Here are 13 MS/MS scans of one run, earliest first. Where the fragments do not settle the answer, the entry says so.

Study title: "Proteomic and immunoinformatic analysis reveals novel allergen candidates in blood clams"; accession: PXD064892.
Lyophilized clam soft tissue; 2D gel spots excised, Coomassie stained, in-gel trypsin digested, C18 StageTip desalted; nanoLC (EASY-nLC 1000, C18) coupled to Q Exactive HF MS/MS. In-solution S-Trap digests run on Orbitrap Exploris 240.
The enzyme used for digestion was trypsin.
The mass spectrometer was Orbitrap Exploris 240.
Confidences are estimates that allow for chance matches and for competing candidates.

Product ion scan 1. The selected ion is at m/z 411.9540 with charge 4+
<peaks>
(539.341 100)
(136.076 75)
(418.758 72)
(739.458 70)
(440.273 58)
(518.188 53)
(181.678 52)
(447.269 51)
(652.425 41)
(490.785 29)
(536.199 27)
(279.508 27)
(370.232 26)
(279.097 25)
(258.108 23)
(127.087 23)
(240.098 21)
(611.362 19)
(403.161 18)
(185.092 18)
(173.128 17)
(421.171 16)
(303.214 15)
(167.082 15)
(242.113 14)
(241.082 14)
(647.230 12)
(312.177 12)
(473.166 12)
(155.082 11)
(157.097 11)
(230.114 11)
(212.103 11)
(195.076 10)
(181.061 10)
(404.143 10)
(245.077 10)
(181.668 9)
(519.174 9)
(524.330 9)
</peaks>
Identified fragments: [(127.087, "int GP-CO"), (136.076, "immonium Y"), (155.082, "int GP"), (157.097, "int PS-CO"), (167.082, "int PS-H2O"), (185.092, "int PS"), (230.114, "a2"), (240.098, "b2-H2O"), (241.082, "b2-NH3"), (242.113, "int SGP"), (245.077, "int DE"), (258.108, "b2"), (279.097, "int YD"), (279.508, "y7^3"), (303.214, "y2"), (370.232, "y6^2"), (403.161, "b3-H2O"), (404.143, "b3-NH3"), (418.758, "y7^2"), (421.171, "b3"), (440.273, "y3"), (447.269, "y8^2"), (490.785, "y9^2"), (518.188, "b4-H2O"), (519.174, "b4-NH3"), (536.199, "b4"), (539.341, "y4"), (647.230, "b5-H2O"), (652.425, "y5"), (739.458, "y6")]
First choice: QEYDESGPSIVHRK
Confidence: good, 90%
Also possible: none found

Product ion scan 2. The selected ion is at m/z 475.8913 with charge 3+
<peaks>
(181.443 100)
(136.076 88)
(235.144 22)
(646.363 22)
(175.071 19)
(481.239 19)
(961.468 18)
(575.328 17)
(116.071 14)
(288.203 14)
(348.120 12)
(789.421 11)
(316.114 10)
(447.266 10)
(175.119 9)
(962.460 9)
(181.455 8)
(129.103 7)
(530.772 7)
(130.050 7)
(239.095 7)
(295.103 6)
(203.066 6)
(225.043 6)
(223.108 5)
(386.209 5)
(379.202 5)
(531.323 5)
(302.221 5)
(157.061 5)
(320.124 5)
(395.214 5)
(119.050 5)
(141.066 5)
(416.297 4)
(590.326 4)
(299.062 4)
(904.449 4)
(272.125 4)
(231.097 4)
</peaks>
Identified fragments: [(136.076, "immonium Y"), (175.071, "a2"), (175.119, "y1"), (203.066, "b2"), (316.114, "int GEE"), (348.120, "b3-H2O"), (379.202, "y6-H2O^2"), (447.266, "y3"), (481.239, "y8^2"), (530.772, "y9^2"), (575.328, "y4"), (646.363, "y5"), (904.449, "y7"), (961.468, "y8")]
First choice: DSYVGEEAQSK[+57.0215]R
Confidence: fair, 75%
Also possible: none found

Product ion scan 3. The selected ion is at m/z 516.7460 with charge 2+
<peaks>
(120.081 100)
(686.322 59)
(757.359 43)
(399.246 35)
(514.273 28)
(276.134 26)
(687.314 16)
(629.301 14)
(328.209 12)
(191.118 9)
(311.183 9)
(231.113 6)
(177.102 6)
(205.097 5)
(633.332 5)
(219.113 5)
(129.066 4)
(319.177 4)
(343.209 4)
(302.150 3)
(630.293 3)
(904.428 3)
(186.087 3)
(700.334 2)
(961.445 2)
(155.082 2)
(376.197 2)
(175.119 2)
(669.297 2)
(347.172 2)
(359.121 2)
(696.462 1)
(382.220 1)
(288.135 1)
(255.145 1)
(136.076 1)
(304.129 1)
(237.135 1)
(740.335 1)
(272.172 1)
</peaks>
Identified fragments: no assignments
First choice: unknown

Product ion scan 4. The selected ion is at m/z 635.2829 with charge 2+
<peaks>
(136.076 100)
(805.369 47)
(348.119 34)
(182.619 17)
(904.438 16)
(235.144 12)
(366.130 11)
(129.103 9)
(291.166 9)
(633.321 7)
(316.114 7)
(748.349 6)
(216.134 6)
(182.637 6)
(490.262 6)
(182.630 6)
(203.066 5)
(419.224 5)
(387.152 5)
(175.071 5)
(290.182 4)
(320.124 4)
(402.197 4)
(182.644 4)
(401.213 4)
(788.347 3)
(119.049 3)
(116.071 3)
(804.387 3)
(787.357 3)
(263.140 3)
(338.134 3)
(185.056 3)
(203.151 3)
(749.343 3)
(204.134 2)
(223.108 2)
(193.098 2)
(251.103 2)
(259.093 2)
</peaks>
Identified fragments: no assignments
First choice: no peptide assigned

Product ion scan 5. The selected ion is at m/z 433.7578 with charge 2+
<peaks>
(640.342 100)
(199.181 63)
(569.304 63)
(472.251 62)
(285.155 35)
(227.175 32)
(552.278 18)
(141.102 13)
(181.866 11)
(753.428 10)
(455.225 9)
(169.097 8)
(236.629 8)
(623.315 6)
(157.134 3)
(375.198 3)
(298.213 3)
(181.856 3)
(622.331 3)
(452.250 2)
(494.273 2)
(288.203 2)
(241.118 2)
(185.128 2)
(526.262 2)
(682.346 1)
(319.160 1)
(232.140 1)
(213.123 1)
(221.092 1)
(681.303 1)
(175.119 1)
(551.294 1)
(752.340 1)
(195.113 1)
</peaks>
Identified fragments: [(141.102, "int AP-CO"), (157.134, "int IA-CO"), (169.097, "int AP"), (185.128, "int IA"), (195.113, "int PP"), (199.181, "a2"), (227.175, "b2"), (236.629, "y4^2"), (285.155, "y5^2"), (298.213, "b3"), (375.198, "y3"), (455.225, "y4-NH3"), (472.251, "y4"), (551.294, "y5-H2O"), (552.278, "y5-NH3"), (569.304, "y5"), (622.331, "y6-H2O"), (623.315, "y6-NH3"), (640.342, "y6"), (753.428, "y7")]
First choice: IIAPPERA
Confidence: firm, 99%
Also possible: none found

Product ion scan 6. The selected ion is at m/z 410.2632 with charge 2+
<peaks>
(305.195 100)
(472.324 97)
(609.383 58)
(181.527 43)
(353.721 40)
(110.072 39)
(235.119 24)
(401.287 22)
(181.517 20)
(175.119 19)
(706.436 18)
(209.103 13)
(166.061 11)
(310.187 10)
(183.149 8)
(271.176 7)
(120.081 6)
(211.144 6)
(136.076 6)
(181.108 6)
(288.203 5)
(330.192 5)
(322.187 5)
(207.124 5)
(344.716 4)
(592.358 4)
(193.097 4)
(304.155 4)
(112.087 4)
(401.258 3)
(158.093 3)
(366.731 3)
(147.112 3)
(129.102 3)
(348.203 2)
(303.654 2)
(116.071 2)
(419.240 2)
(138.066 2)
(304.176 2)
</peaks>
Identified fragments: [(110.072, "immonium H"), (112.087, "immonium R-NH3"), (158.093, "y1-NH3"), (175.119, "y1"), (181.108, "int HA-CO"), (183.149, "a2"), (207.124, "int PH-CO"), (209.103, "int HA"), (211.144, "b2"), (235.119, "int PH"), (271.176, "y2-NH3"), (288.203, "y2"), (305.195, "y5^2"), (322.187, "int HAI"), (330.192, "b3-H2O"), (348.203, "b3"), (353.721, "y6^2"), (401.258, "parent-H2O^2"), (401.287, "y3"), (419.240, "b4"), (472.324, "y4"), (592.358, "y5-NH3"), (609.383, "y5"), (706.436, "y6")]
First choice: LPHAIIR
Confidence: tentative, 50%
Also possible: LPHAILR (tentative, 50%)
I/L variants: identical fragment masses.

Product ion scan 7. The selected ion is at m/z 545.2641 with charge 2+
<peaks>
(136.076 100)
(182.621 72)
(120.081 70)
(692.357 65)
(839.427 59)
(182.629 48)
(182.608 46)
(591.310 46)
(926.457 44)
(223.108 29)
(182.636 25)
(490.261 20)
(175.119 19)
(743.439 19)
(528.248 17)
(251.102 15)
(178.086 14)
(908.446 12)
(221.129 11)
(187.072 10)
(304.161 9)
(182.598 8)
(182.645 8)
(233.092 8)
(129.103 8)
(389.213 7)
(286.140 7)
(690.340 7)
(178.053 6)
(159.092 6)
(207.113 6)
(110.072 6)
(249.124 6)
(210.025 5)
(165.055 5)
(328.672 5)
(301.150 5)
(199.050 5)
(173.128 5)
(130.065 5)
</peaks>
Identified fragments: [(120.081, "immonium F"), (136.076, "immonium Y"), (175.119, "y1"), (221.129, "int FT-CO"), (223.108, "a2"), (233.092, "b2-H2O"), (249.124, "int FT"), (251.102, "b2"), (301.150, "y2-NH3"), (389.213, "y3"), (490.261, "y4"), (591.310, "y5"), (692.357, "y6"), (839.427, "y7"), (908.446, "y8-H2O"), (926.457, "y8")]
First choice: YSFTTTAE[+14.0157]R
Confidence: good, 85%
Also possible: none found

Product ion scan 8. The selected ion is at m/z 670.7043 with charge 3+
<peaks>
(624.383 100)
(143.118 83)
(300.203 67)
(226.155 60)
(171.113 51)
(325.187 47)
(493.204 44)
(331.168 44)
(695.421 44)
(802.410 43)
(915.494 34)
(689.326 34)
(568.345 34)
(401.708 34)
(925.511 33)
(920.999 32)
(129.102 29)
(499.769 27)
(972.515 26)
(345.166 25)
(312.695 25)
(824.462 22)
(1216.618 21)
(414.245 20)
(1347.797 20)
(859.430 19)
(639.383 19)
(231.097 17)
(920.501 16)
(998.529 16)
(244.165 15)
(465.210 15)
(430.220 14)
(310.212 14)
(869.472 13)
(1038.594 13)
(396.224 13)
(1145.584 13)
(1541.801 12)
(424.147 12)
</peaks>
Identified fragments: [(129.102, "y1-H2O"), (143.118, "a1"), (171.113, "b1"), (920.501, "y18^2"), (920.999, "y18^2 13C"), (925.511, "b9")]
First choice: [+57.0215]-LPVSTVSPSRLPRANSGSK
Confidence: speculative, 25%
Also possible: ILETKDPQLLHELFEGK (speculative, 10%)
More than one peptide fits the precursor and some of the fragments.

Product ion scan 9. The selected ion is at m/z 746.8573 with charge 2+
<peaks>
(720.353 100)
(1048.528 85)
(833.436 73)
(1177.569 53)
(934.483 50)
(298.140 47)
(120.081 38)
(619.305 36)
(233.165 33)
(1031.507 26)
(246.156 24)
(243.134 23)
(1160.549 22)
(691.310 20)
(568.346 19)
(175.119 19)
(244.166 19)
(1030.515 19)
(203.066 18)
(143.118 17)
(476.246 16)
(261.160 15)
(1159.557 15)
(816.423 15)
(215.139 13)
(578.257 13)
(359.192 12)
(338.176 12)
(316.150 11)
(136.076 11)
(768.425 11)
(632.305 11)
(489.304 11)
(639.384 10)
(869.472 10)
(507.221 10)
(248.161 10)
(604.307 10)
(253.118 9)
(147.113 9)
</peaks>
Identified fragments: [(175.119, "y1"), (203.066, "b2"), (215.139, "int TL"), (243.134, "int LE"), (246.156, "y2"), (298.140, "b3-H2O"), (316.150, "b3"), (476.246, "y4"), (619.305, "y5"), (720.353, "y6"), (833.436, "y7"), (934.483, "y8"), (1030.515, "y9-H2O"), (1031.507, "y9-NH3"), (1048.528, "y9"), (1159.557, "y10-H2O"), (1160.549, "y10-NH3"), (1177.569, "y10")]
First choice: DSLENTLTE[+14.0157]TEAR
Confidence: good, 90%
Also possible: none found

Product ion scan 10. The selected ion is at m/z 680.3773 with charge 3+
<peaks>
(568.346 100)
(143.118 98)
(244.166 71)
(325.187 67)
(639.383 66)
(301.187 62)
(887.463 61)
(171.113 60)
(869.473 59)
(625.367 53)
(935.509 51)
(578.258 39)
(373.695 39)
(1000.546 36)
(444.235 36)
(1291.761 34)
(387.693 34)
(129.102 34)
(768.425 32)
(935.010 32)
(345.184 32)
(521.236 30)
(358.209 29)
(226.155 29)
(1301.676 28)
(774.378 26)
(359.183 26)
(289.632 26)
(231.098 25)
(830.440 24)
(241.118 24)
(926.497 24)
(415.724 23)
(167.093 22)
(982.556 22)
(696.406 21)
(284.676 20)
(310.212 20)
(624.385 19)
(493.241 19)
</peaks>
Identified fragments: no assignments
First choice: unidentified

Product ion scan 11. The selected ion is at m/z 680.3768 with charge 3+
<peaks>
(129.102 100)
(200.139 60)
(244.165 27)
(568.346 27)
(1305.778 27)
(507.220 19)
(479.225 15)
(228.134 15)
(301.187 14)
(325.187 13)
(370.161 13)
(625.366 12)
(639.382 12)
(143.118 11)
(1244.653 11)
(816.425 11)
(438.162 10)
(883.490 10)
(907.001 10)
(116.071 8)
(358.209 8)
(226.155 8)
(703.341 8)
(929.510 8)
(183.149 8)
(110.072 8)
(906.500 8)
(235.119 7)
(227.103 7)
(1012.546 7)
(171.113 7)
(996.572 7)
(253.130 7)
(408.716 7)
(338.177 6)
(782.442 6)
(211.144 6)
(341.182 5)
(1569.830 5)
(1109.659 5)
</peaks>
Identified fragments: [(110.072, "immonium H"), (129.102, "y1-H2O"), (143.118, "a1"), (171.113, "b1"), (226.155, "y2-H2O"), (244.165, "y2"), (325.187, "int PLN"), (341.182, "y3-NH3"), (358.209, "y3"), (568.346, "y5"), (639.382, "y6"), (703.341, "int PEEHPI"), (1305.778, "y12")]
First choice: [+57.0215]-IAPEEHPILLTEAPLNPK
Confidence: speculative, 35%
Also possible: none found

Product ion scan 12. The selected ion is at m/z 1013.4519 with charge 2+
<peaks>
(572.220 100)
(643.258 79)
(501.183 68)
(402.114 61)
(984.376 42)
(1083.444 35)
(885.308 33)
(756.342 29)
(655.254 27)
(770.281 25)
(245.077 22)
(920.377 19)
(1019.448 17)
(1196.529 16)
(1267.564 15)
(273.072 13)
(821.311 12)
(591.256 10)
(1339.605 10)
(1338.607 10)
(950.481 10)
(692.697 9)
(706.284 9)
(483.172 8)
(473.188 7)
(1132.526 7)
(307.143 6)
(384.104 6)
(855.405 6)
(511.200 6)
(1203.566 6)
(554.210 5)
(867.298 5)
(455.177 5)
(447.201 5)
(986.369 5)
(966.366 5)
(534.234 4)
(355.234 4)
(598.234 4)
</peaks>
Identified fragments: [(307.143, "y2"), (447.201, "y4-CH4SO"), (511.200, "y4"), (534.234, "y5-CH4SO"), (591.256, "y6-CH4SO"), (598.234, "y5"), (655.254, "y6"), (867.298, "y8-NH3"), (966.366, "y9-NH3")]
First choice: MGDEDIVALVVDNGSGM[+15.9949]C[+57.0215]K
Confidence: tentative, 50%
Also possible: SNEDEVAALVIDN[+0.9840]GSGM[+15.9949]C[+57.0215]K (speculative, 5%)

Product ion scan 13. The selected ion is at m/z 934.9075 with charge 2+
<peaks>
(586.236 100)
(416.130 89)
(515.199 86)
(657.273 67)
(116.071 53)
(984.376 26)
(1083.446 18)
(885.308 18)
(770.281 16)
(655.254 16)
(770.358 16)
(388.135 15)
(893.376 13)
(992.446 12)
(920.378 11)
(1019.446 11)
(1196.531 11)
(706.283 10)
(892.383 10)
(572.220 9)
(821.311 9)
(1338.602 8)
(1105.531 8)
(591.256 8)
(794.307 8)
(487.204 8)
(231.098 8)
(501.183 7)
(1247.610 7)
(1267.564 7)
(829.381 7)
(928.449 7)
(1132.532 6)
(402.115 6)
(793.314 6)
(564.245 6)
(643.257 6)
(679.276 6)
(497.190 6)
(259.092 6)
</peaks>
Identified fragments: [(591.256, "y6-CH4SO"), (655.254, "y6"), (706.283, "y7-CH4SO"), (770.281, "y7"), (821.311, "y8-CH4SO"), (885.308, "y8"), (920.378, "y9-CH4SO"), (984.376, "y9"), (1019.446, "y10-CH4SO"), (1083.446, "y10"), (1132.532, "y11-CH4SO"), (1196.531, "y11"), (1267.564, "y12"), (1338.602, "y13")]
First choice: GDEDIAALVVDN[+0.9840]GSGM[+15.9949]C[+57.0215]K as its M+1 isotope
Confidence: tentative, 55%
Also possible: none found